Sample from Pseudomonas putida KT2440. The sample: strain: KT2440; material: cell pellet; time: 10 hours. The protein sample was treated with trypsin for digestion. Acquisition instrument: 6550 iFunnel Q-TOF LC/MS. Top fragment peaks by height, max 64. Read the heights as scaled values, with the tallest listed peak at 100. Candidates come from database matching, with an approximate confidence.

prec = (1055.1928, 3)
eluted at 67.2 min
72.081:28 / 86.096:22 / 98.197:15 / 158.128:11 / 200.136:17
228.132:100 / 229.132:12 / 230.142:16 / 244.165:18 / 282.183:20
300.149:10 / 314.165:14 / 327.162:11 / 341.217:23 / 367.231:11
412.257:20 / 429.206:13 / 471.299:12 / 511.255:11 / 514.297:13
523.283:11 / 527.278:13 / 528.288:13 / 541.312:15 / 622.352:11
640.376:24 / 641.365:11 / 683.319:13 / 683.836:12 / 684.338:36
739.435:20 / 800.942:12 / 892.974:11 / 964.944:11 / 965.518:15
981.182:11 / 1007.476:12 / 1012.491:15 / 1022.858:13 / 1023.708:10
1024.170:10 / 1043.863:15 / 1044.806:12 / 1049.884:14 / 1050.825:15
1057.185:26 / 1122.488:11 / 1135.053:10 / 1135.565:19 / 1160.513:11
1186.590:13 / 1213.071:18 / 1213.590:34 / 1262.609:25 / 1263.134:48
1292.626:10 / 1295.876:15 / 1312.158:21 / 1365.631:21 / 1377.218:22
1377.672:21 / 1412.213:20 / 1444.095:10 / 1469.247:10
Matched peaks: 244.17: y2; 471.30: y5; 1365.63: y13; 683.32: y13 2+; 964.94: y18 2+; 1135.05: y21 2+; 1213.07: y23 2+; 1262.61: y24 2+; 1312.16: y25 2+; 1412.21: y27 2+; 228.13: b2; 341.22: b3; 412.26: b4; 640.38: b6; 739.44: b7; 1122.49: y11-NH3; 1012.49: y19-H2O 2+; 523.28: b5-H2O; 622.35: b6-H2O; 200.14: a2; 72.08: V immonium; 86.10: L/I immonium; 1135.57: y21 2+ isotope
Proposed peptides:
1. INIAEVVGVQVINLDQAPEGYGEFDAGVPK plus a sodium ion in place of a proton (+21.982 Da), site not determined (tentative, 40%)